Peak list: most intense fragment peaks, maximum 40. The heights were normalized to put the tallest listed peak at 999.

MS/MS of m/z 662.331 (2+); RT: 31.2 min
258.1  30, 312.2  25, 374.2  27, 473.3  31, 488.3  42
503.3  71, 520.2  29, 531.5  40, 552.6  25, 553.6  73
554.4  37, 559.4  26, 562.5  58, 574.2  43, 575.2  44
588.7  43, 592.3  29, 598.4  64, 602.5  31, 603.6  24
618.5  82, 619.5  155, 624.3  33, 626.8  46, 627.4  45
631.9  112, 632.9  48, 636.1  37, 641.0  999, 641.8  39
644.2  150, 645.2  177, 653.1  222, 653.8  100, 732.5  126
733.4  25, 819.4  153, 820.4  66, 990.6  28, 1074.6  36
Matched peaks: 258.1 y2-17; 374.2 y3; 488.3 b4-17; 503.3 y4; 575.2 b5-17; 592.3 b5; 653.1 p-18^2; 732.5 y7; 819.4 y8; 820.4 y8 13C; 990.6 y9
Proposed sequence: FGEK(+43.01)SGTAEVQK
Estimated confidence: good, 85%
Other possibilities: none in contention
Elemental formula: C56H90N16O21 | Calculated mass: 1322.6466 Da | Explained intensity: 24% | Bond coverage: 5 of 11 | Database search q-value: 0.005 | Organism: Bacillus subtilis | Order not shown by the fragments: F1-E3, G6-A8, V10-K12

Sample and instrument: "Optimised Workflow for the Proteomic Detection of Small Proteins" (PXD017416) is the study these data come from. Species of origin: Bacillus subtilis subsp. subtilis str. 168. Sample conditions: strain: 168 trp+; material: cells; extract: Lys-C digest; method: LTQ Orbitrap Elite, CID. Dissociation method: CID. The fragment scans are low resolution (about ±0.5 m/z).